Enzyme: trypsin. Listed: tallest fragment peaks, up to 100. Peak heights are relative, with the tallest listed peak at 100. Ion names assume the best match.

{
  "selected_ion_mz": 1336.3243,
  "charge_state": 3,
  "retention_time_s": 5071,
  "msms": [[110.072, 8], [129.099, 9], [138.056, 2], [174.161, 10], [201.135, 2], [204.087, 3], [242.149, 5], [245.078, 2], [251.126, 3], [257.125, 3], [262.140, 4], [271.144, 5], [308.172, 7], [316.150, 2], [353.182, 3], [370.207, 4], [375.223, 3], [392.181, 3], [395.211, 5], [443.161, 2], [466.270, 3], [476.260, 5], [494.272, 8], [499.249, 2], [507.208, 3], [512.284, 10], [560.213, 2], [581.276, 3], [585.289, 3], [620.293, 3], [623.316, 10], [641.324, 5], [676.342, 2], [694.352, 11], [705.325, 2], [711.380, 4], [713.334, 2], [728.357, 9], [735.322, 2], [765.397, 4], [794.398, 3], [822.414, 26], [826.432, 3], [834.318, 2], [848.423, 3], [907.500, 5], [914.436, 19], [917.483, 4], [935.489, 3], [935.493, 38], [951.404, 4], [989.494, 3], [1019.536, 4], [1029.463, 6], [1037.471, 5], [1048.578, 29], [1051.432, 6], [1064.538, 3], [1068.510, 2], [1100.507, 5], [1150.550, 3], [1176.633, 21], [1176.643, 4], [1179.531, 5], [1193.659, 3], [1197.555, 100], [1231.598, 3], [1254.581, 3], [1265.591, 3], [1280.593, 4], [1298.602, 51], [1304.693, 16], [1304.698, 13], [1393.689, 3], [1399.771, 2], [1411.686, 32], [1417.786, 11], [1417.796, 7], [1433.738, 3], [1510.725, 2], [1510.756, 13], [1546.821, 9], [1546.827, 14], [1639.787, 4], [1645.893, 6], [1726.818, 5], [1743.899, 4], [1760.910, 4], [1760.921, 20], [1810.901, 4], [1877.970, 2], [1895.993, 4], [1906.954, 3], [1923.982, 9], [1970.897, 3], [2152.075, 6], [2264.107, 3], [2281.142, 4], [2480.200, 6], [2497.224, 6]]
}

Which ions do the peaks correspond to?
110.07 imm(H) | 242.15 internal QI | 245.08 internal DE | 257.13 internal QQ | 262.14 y2 | 308.17 b3 | 316.15 internal SVE | 370.21 internal LQQ | 375.22 y3 | 392.18 internal DYI | 476.26 b5-H2O | 494.27 b5 | 499.25 internal QQLE | 507.21 internal EVDY | 512.28 y4 | 623.32 b6 | 641.32 y5 | 676.34 b7-H2O | 694.35 b7 | 728.36 y6 | 765.40 b14-NH3++ | 822.41 b8 | 907.50 a9 | 914.44 y7 | 917.48 b9-H2O | 935.49 b9 | 1029.46 y8 | 1048.58 b10 | 1100.51 y9 | 1176.63 b11 | 1179.53 y10-H2O | 1197.56 y10 | 1280.59 y11-H2O | 1298.60 y11 | 1304.70 b12 | 1393.69 y12-H2O | 1399.77 b13-H2O | 1411.69 y12 | 1417.79 b13 | 1510.76 y13 | 1546.82 b14 | 1639.79 y14 | 1645.89 b15 | 1726.82 y15 | 1743.90 b16-NH3 | 1760.92 b16 | 1895.99 a17 | 1906.95 b17-NH3 | 1923.98 b17 | 1970.90 y17 | 2152.08 b19 | 2264.11 b20-NH3 | 2281.14 b20 | 2480.20 b22-NH3 | 2497.22 b22

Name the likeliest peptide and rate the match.
IGHSVEAQILQQLEVDYIDESEVLTPADWSEHIDK [very high]

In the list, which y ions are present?
y2, y3, y4, y5, y6, y7, y8, y9, y10, y11, y12, y13, y14, y15 and y17.